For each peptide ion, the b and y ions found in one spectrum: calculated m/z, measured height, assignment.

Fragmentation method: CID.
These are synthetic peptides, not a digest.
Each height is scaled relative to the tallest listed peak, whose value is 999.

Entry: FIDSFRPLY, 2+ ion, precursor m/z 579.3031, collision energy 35
182.081;30 "y1"
261.160;240 "b2"
376.187;100 "b3"
392.218;150 "y3"
463.219;60 "b4"
488.766;130 "b8^2+"
505.769;10 "y8^2+"
548.319;150 "y4"
610.287;30 "b5"
695.388;120 "y5"
766.388;220 "b6"
782.420;160 "y6"
897.446;999 "y7"
976.525;110 "b8"
1010.531;10 "y8"

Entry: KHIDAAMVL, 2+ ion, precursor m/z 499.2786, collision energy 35
231.170;110 "y2"
266.161;10 "b2"
362.211;30 "y3"
379.245;50 "b3"
384.197;100 "b7^2+"
433.248;20 "y4"
433.731;999 "b8^2+"
565.309;30 "b5"
619.312;20 "y6"
636.346;60 "b6"
767.387;260 "b7"
866.455;130 "b8"

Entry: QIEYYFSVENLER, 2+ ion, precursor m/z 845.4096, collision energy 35
242.150;20 "b2"
304.162;80 "y2"
371.193;70 "b3"
417.246;70 "y3"
531.289;390 "y4"
534.256;80 "b4"
578.785;10 "y9^2+"
660.331;709 "y5"
697.319;130 "b5"
724.838;30 "y11^2+"
759.400;250 "y6"
781.380;40 "y12^2+"
931.420;70 "b7"
993.500;999 "y8"
1030.488;90 "b8"
1156.563;490 "y9"
1159.531;80 "b9"
1273.573;30 "b10"
1319.627;210 "y10"
1386.658;30 "b11"
1448.669;290 "y11"
1515.700;40 "b12"

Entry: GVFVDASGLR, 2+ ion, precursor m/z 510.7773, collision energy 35
157.097;30 "b2"
175.119;30 "y1"
288.203;30 "y2"
304.166;190 "b3"
345.224;180 "y3"
403.234;220 "b4"
432.732;999 "y8^2+"
503.294;130 "y5"
518.261;20 "b5"
589.298;100 "b6"
618.321;500 "y6"
676.330;130 "b7"
717.389;300 "y7"
733.352;20 "b8"
846.436;70 "b9"
864.457;270 "y8"

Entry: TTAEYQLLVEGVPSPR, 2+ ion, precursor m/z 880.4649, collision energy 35
272.172;20 "y2"
359.204;10 "y3"
456.257;999 "y4"
555.325;200 "y5"
612.346;280 "y6"
694.304;20 "b6"
741.389;300 "y7"
807.388;60 "b7"
840.457;190 "y8"
920.472;60 "b8"
953.541;120 "y9"
1019.541;140 "b9"
1066.625;80 "y10"
1148.583;180 "b10"
1194.684;50 "y11"
1205.605;180 "b11"
1304.673;779 "b12"
1357.747;40 "y12"
1401.726;10 "b13"
1488.758;30 "b14"

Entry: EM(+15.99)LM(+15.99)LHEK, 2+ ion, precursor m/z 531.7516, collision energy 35
276.155;333 "y2"
413.214;333 "y3"
458.699;333 "b7^2+"
467.230;666 "y7^2+"
526.298;333 "y4"
673.334;333 "y5"
786.418;999 "y6"
787.348;666 "b6"

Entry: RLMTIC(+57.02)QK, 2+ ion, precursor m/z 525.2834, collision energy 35
270.192;30 "b2"
275.171;80 "y2"
308.186;30 "b5^2+"
388.201;40 "b6^2+"
401.233;220 "b3"
435.202;330 "y3"
502.281;260 "b4"
548.286;70 "y4"
615.365;999 "b5"
649.334;100 "y5"
775.395;789 "b6"
780.374;70 "y6"
893.458;100 "y7"
903.454;679 "b7"

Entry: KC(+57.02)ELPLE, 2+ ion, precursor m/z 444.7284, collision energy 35
148.060;270 "y1"
261.145;70 "y2"
314.660;210 "b5^2+"
358.197;480 "y3"
371.202;60 "b6^2+"
418.175;50 "b3"
471.281;50 "y4"
531.260;569 "b4"
600.324;20 "y5"
628.312;100 "b5"
741.396;999 "b6"

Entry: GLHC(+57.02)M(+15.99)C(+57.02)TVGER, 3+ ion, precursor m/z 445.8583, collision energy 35
175.119;40 "y1"
230.629;50 "y4^2+"
281.153;20 "y5^2+"
304.162;30 "y2"
308.172;60 "b3"
361.183;999 "y3"
388.138;120 "b6^2+"
434.686;290 "y7^2+"
460.251;559 "y4"
488.196;260 "b8^2+"
514.702;40 "y8^2+"
516.707;10 "b9^2+"
561.299;180 "y5"
581.228;30 "b10^2+"
583.231;40 "y9^2+"
615.238;50 "b5"
721.330;30 "y6"
775.268;20 "b6"
876.316;50 "b7"

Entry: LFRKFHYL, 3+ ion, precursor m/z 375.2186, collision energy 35
132.102;30 "y1"
261.160;10 "b2"
295.165;100 "y2"
346.716;30 "b5^2+"
354.197;40 "y5^2+"
415.245;390 "b6^2+"
432.224;100 "y3"
496.777;360 "b7^2+"
505.782;999 "y7^2+"
579.293;10 "y4"

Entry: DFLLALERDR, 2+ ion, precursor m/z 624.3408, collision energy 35
263.103;30 "b2"
290.146;20 "y2"
376.187;30 "b3"
380.209;10 "y6^2+"
436.751;20 "y7^2+"
446.247;20 "y3"
479.771;20 "b8^2+"
489.271;150 "b4"
493.293;30 "y8^2+"
560.308;50 "b5"
566.827;999 "y9^2+"
575.290;30 "y4"
673.392;10 "b6"
688.374;20 "y5"
759.411;30 "y6"
802.435;10 "b7"
872.495;10 "y7"
958.536;60 "b8"
985.579;20 "y8"
1073.563;170 "b9"

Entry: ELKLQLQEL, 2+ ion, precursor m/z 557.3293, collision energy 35
242.660;183 "b4^2+"
243.134;999 "b2"
261.145;549 "y2"
371.229;649 "b3"
389.203;866 "y3"
427.261;133 "b7^2+"
436.266;133 "y7^2+"
484.313;233 "b4"
491.782;966 "b8^2+"
492.808;400 "y8^2+"
502.287;966 "y4"
612.372;466 "b5"
630.346;283 "y5"
725.456;350 "b6"
743.430;533 "y6"
853.514;566 "b7"
871.525;416 "y7"
982.557;133 "b8"

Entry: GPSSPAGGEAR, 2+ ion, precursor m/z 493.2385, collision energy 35
155.081;30 "b2"
175.119;20 "y1"
242.114;30 "b3"
246.156;130 "y2"
329.146;250 "b4"
372.685;50 "y8^2+"
416.201;20 "y9^2+"
426.198;10 "b5"
432.220;40 "y4"
464.728;30 "y10^2+"
560.279;80 "y6"
657.331;999 "y7"
740.321;70 "b9"
744.363;150 "y8"
811.358;20 "b10"
831.396;170 "y9"